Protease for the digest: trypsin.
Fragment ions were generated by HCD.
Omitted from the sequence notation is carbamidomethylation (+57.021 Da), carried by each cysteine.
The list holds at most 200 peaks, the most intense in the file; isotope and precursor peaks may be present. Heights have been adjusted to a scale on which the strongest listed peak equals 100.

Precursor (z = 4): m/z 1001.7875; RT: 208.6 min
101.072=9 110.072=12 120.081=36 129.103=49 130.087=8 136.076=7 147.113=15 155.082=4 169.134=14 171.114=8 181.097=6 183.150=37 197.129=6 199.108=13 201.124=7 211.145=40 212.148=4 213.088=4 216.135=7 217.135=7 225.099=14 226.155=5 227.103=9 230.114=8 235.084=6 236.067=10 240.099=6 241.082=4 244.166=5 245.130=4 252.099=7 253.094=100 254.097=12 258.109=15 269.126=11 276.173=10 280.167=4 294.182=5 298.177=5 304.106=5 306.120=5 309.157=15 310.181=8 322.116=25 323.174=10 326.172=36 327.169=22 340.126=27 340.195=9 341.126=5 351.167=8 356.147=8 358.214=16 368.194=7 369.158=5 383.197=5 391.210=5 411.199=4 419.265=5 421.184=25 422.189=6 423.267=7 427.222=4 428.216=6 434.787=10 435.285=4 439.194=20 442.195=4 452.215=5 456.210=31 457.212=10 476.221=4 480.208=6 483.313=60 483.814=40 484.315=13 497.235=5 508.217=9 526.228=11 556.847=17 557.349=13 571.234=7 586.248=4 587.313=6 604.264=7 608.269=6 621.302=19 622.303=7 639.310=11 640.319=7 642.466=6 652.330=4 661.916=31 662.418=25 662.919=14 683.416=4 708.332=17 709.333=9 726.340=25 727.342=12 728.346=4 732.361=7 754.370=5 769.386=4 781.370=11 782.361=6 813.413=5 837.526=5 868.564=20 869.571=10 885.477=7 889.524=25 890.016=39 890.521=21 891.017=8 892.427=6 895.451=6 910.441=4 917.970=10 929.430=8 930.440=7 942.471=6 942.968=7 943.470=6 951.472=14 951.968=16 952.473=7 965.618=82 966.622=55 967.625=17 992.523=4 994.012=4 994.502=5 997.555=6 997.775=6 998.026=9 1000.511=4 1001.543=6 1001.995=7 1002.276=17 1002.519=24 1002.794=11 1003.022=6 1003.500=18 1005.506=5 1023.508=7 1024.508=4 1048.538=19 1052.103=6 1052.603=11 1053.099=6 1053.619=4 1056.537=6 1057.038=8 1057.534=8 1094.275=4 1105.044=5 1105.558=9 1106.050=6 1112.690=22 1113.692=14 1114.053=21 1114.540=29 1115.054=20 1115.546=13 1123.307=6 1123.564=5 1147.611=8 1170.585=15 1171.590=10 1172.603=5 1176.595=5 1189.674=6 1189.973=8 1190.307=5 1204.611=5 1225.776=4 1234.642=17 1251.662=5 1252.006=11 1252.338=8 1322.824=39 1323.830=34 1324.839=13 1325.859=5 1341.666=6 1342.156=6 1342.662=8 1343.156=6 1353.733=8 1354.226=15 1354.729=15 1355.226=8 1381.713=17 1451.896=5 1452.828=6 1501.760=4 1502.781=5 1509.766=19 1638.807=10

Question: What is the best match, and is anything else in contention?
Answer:
1) DHSVSLSPSLFKPEEFTPLDPTQEPIFPPELLRLK (99%)

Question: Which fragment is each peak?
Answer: 147.113 (y1); 642.466 (y5); 868.564 (y7); 434.787 (y7 2+); 965.618 (y8); 483.313 (y8 2+); 1112.690 (y9); 556.847 (y9 2+); 1225.776 (y10); 1322.824 (y11); 661.916 (y11 2+); 889.524 (y15 2+); 1052.103 (y18 2+); 1353.733 (y23 2+); 253.094 (b2); 340.126 (b3); 439.194 (b4); 526.228 (b5); 639.310 (b6); 726.340 (b7); 1023.508 (b10); 1170.585 (b11); 951.472 (b17 2+); 1056.537 (b19 2+); 1114.053 (b20 2+); 1341.666 (b24 2+); 129.103 (y1-H2O); 130.087 (y1-NH3); 235.084 (b2-H2O); 322.116 (b3-H2O); 421.184 (b4-H2O); 508.217 (b5-H2O); 621.302 (b6-H2O); 708.332 (b7-H2O); 892.427 (b9-H2O); 1005.506 (b10-H2O); 754.370 (b14-NH3 2+); 942.471 (b17-H2O 2+); 1105.044 (b20-H2O 2+); 225.099 (a2); 411.199 (a4); 171.114 (int(TP-CO)); 181.097 (int(TP-H2O)); 183.150 (int(PL-CO)); 199.108 (int(TP)); 201.124 (int(SL)); 211.145 (int(PL)); 213.088 (int(DP)); 217.135 (int(FP-CO)); 226.155 (int(KP)); 227.103 (int(PE)); 230.114 (int(TQ)); 240.099 (int(QE-H2O)); 245.130 (int(FP)); 258.109 (int(QE)); 276.173 (int(FK)); 280.167 (int(LSP-H2O)); 298.177 (int(LSP)); 309.157 (int(PTQ-H2O)); 326.172 (int(PLD)); 327.169 (int(PTQ)); 356.147 (int(PEE)); 358.214 (int(PIF)); 427.222 (int(TPLD)); 442.195 (int(DPTQ)); 456.210 (int(PTQE)); 604.264 (int(PEEFT)); 652.330 (int(PLDPTQ)); 101.072 (imm. Q); 110.072 (imm. H); 120.081 (imm. F); 212.148 (int(PL) iso1); 254.097 (b2 iso1); 341.126 (b3 iso1); 422.189 (b4-H2O iso1); 435.285 (y7 2+ iso1); 457.212 (int(PTQE) iso1); 483.814 (y8 2+ iso1); 484.315 (y8 2+ iso2); 557.349 (y9 2+ iso1); 622.303 (b6-H2O iso1); 640.319 (b6 iso1); 662.418 (y11 2+ iso1); 662.919 (y11 2+ iso2); 709.333 (b7-H2O iso1); 727.342 (b7 iso1); 728.346 (b7 iso2); 869.571 (y7 iso1); 942.968 (b17-H2O 2+ iso1); 943.470 (b17-H2O 2+ iso2); 951.968 (b17 2+ iso1); 952.473 (b17 2+ iso2); 966.622 (y8 iso1); 967.625 (y8 iso2); 1024.508 (b10 iso1); 1052.603 (y18 2+ iso1); 1053.099 (y18 2+ iso2); 1057.038 (b19 2+ iso1); 1057.534 (b19 2+ iso2); 1113.692 (y9 iso1); 1171.590 (b11 iso1); 1172.603 (b11 iso2); 1323.830 (y11 iso1); 1324.839 (y11 iso2); 1342.156 (b24 2+ iso1); 1342.662 (b24 2+ iso2); 1343.156 (b24 2+ iso3); 1354.226 (y23 2+ iso1); 1354.729 (y23 2+ iso2); 1355.226 (y23 2+ iso3)